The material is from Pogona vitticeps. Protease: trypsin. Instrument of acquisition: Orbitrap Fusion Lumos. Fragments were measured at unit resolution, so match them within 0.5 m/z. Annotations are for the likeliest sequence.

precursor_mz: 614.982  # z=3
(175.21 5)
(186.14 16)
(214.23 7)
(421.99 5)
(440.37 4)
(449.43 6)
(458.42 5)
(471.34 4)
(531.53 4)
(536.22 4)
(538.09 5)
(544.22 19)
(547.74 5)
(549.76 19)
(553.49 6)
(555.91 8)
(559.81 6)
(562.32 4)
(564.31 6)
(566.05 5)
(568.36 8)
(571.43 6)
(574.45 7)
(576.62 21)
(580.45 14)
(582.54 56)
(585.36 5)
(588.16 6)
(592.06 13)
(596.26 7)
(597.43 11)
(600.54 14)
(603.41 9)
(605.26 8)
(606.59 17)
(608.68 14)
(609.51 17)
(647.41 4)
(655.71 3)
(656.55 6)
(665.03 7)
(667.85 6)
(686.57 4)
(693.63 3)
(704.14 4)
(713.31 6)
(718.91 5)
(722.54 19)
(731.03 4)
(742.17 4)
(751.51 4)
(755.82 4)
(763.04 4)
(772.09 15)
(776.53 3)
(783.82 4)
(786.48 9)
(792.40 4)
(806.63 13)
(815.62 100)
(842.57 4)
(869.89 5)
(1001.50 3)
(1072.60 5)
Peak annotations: 175.21 (y(1)), 471.34 (y(4)), 600.54 (y(5)), 842.57 (y(7)), 1072.60 (y(9)), 665.03 (y(11)(2+)), 772.09 (y(13)(2+)), 815.62 (y(14)(2+)), 544.22 (y(14)(3+)), 214.23 (b(2)), 1001.50 (b(9)), 786.48 (b(14)(2+)), 592.06 (y(10)-H2O(2+)), 806.63 (y(14)-H2O(2+)), 186.14 (a(2)), 722.54 (y(12)(2+) or b(13)(2+))
Likeliest peptide: NVSVDQKDDNKEAKPR
Confidence: 99%
Molecular formula: C75H127N25O29; Intensity explained: 40%; Bonds covered: 9 of 15; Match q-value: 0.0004; Protein: MAP/microtubule affinity-regulating kinase 3 (MARK3, A0A6J0UV88); Protein's organism: Pogona vitticeps; Observed mass: 1841.924 Da